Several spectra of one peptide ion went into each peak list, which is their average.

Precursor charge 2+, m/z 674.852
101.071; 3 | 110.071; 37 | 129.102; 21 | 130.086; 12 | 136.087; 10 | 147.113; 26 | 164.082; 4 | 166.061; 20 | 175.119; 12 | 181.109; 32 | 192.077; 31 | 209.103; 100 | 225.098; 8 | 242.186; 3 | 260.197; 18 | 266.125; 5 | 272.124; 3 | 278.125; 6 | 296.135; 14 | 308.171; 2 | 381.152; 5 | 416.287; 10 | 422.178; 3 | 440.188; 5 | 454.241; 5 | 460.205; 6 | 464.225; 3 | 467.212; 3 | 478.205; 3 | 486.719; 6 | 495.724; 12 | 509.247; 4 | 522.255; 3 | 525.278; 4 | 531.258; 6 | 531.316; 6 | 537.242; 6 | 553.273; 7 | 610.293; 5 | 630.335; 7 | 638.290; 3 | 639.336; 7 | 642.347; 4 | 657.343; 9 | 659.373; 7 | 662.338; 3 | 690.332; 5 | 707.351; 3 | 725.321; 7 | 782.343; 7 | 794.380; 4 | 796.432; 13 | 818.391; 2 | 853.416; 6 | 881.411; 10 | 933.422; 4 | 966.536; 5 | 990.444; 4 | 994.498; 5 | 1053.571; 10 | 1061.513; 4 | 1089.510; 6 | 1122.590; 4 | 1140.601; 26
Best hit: AHSSGIHQDGVLK
Certainty: 99%
Not ruled out: -
Modified residues: none
Theoretical neutral mass: 1347.6895 Da
Cleavages seen: 12 of 12
Source protein: 2-isopropylmalate synthase (leuA, P09151)
Location: 294-306
Taxon: Escherichia coli
Assigned peaks:
101.071: Q immonium
110.071: H immonium
129.102: y1-H2O
130.086: y1-NH3
147.113: y1
181.109: a2
209.103: b2
225.098: int HS
242.186: y2-H2O
260.197: y2
266.125: int HQ
272.124: int DGV
278.125: b3-H2O
296.135: b3
308.171: int GIH
381.152: int HQD
416.287: y4
422.178: b5-H2O
440.188: b5
467.212: b9++
486.719: b10-H2O++
495.724: b10++
525.278: a6
531.316: y5
553.273: b6
630.335: y12-H2O++
639.336: y12++
642.347: y6-NH3
659.373: y6
662.338: a7
690.332: b7
796.432: y7
818.391: b8
933.422: b9
966.536: y9
990.444: b10
1053.571: y10
1061.513: a11
1089.510: b11
1122.590: y11-H2O
1140.601: y11

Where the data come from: Organism of origin: Escherichia coli. How were the ions fragmented? By HCD.